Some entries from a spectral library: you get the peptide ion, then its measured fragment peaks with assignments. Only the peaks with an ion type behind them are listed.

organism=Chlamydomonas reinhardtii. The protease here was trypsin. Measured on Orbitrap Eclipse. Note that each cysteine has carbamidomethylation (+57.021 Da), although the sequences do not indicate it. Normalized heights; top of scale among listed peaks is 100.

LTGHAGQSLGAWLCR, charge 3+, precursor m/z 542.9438
mz[762.371]=100 = y6
mz[634.313]=56 = y4
mz[448.233]=42 = y3
mz[752.368]=30 = b8
mz[734.358]=23 = b8-H2O
mz[159.092]=19 = imm. W
mz[317.660]=16 = y4^2
mz[705.349]=16 = y5
mz[993.510]=15 = b11
mz[335.149]=13 = y2
mz[497.258]=12 = b11^2
mz[367.682]=11 = b8-H2O^2
mz[309.147]=11 = y4-NH3^2
mz[922.473]=10 = b10
mz[175.119]=8 = y1
mz[665.336]=8 = b7
mz[461.740]=8 = b10^2
mz[875.455]=8 = y7
mz[865.451]=7 = b9
mz[424.225]=6 = b9-H2O^2
mz[376.688]=6 = b8^2
mz[962.487]=5 = y8
mz[590.299]=4 = b12^2
mz[757.869]=4 = y14^2 13C
mz[480.256]=4 = b5
mz[438.230]=4 = y7^2
mz[847.441]=4 = b9-H2O
mz[318.123]=4 = y2-NH3
mz[353.178]=4 = y5^2
mz[757.368]=3 = y14^2
mz[537.279]=3 = b6
mz[481.747]=3 = y8^2
mz[258.124]=3 = internal AW
mz[433.230]=3 = b9^2
mz[452.735]=3 = b10-H2O^2
P(correct): 99%